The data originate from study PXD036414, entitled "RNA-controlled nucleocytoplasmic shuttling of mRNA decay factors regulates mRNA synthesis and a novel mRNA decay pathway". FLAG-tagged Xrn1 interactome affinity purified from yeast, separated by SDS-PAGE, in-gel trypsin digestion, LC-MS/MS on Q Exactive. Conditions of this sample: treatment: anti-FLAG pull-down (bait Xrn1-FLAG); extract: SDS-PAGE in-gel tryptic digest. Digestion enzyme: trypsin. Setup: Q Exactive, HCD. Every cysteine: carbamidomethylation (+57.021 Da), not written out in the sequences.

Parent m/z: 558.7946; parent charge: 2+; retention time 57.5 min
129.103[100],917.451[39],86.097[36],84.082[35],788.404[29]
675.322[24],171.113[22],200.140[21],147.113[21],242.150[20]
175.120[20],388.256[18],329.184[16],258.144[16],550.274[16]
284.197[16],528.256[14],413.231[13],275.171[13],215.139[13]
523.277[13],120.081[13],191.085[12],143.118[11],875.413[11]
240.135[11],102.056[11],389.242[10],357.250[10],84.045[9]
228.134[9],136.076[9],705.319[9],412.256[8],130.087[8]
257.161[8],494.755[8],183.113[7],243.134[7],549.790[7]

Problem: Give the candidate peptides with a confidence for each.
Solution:
1) AKELFDTHR 99%

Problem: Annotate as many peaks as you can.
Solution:
84.045 immonium E-H2O
84.082 immonium K-NH3
86.097 immonium L/I
102.056 immonium E
120.081 immonium F
175.120 y1
183.113 b2-NH3
200.140 b2
329.184 b3
413.231 y3
523.277 y8++
528.256 y4
549.790 precursor-H2O++
675.322 y5
788.404 y6
917.451 y7